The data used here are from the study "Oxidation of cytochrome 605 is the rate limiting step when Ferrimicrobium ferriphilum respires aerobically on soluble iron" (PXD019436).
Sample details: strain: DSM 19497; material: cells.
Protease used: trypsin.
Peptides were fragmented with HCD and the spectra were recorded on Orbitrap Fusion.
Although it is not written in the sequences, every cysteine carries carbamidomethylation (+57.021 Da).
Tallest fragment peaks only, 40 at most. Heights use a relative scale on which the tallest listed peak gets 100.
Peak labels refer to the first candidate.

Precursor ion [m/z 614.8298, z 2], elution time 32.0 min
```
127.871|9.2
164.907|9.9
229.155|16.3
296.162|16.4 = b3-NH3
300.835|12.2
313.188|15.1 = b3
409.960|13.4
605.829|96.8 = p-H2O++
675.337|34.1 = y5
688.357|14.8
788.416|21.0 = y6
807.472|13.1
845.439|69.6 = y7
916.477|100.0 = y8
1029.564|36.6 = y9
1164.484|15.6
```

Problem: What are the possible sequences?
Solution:
  QAIAGLEEQ[Deamidated]IR 95%

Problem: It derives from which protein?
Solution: Putative zinc ribbon domain protein (FEAC_15470, A0A0D8FU14), residues 35 to 45.